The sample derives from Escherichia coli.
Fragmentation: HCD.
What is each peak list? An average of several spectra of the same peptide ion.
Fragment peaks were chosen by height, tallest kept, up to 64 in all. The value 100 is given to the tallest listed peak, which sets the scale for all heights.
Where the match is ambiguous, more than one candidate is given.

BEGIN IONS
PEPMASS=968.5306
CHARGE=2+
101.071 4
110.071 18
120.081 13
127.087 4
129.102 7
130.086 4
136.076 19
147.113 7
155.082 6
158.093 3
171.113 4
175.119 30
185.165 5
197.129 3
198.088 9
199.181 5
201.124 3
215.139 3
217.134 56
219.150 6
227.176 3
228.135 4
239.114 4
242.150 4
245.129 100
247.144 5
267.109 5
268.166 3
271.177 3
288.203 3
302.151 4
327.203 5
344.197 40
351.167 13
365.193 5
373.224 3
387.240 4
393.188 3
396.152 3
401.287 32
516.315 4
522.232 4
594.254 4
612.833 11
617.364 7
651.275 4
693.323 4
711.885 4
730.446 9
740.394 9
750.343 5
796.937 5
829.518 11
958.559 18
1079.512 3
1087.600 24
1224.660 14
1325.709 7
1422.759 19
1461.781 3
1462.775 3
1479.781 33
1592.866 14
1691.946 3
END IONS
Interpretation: PFVLGPTHEEVITDLIR 99%
Mods: none
Calculated mass: 1935.0466 Da
Share of listed intensity explained: 83%
Backbone bonds with an ion: 15 of 16
Protein: Proline--tRNA ligase (proS, P16659)
Matched peaks: 245.13 = b2; 217.13 = a2; 344.20 = b3; 1479.78 = y13; 401.29 = y3; 175.12 = y1; 1087.60 = y9; 1422.76 = y12; 958.56 = y8; 110.07 = imm(H); 1592.87 = y14; 1224.66 = y10; 120.08 = imm(F); 612.83 = y10 2+; 829.52 = y7; 740.39 = y13 2+; 730.45 = y6; 617.36 = y5; 1325.71 = y11; 155.08 = GP internal; 219.15 = FV-CO internal; 267.11 = HE internal; 796.94 = y14 2+; 247.14 = FV internal; 199.18 = LI-CO internal; 171.11 = LG internal; 516.32 = y4; 711.89 = y12 2+; 127.09 = GP-CO internal; 239.11 = TH internal; 693.32 = PTHEEV internal; 594.25 = PTHEE internal; 271.18 = y2-NH3; 288.20 = y2; 393.19 = GPTH internal; 1691.95 = y15; 227.18 = LI internal; 396.15 = HEE internal; 197.13 = IT-H2O internal; 1462.78 = y13-H2O isotope; 215.14 = IT internal; 1461.78 = y13-H2O; 158.09 = y1-NH3; 268.17 = LGP internal